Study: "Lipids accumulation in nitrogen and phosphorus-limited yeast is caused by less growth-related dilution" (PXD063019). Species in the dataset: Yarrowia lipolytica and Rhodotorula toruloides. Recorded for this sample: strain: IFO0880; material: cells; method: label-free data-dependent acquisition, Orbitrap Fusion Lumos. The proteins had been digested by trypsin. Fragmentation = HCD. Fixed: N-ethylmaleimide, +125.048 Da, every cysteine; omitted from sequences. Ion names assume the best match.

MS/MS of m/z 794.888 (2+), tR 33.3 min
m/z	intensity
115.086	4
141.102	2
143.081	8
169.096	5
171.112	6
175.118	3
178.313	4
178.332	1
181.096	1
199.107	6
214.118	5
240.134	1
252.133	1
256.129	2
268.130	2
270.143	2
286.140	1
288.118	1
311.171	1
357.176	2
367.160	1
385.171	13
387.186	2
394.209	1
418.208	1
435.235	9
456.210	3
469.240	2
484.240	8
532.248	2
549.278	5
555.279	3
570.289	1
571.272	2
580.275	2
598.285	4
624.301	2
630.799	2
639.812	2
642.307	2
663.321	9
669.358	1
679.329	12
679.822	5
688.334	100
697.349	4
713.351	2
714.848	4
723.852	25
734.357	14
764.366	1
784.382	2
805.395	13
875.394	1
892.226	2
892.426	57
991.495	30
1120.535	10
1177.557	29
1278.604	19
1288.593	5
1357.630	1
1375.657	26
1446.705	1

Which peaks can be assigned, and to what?
688.334 y13^2+ | 892.426 y8 | 991.495 y9 | 1177.557 y11 | 1375.657 y13 | 723.852 y14^2+ | 1278.604 y12 | 734.357 y6 | 805.395 y7 | 385.171 int PTGE | 1120.535 y10 | 435.235 y3 | 663.321 y5 | 484.240 int PTGEV | 143.081 b2 | 199.107 int PT | 171.112 int PT-CO | 214.118 b3 | 169.096 int AP | 549.278 y4 | 679.822 y13-NH3^2+ | 598.285 b7 | 714.848 y14-H2O^2+ | 115.086 a2 | 697.349 b8 | 175.118 y1 | 256.129 int PTG | 639.812 y12^2+ | 630.799 y12-H2O^2+ | 571.272 int PTGEVS | 268.130 int GEV-H2O | 270.143 int APT | 469.240 b6 | 141.102 int AP-CO | 387.186 int TGEV | 784.382 b9 | 580.275 b7-H2O | 532.248 y4-NH3 | 1446.705 y14 | 875.394 y8-NH3 | 570.289 a7 | 418.208 y3-NH3 | 311.171 b4 | 288.118 int TGE | 181.096 int PT-H2O | 286.140 int GEV | 669.358 a8 | 394.209 b5-H2O | 252.133 int APT-H2O | 240.134 int AAP

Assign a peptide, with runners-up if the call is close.
AAAPTGEVSAANNPYR (prob. 99%)

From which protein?
BY PROTMAP: gi|647397374|emb|CDR40350.1| RHTO0S05e02102g1_1 [Rhodosporidium toruloides] (FGENESH: predicted gene_6.453, A0A0K3CGJ1, Rhodotorula toruloides), residues 796 to 811.

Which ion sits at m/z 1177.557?
The signal at m/z 1177.557 corresponds to y11, namely the last 11 residues (GEVSAANNPYR), charge 1+.

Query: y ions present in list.
y1, y3, y4, y5, y6, y7, y8, y9, y10, y11, y12, y13 and y14.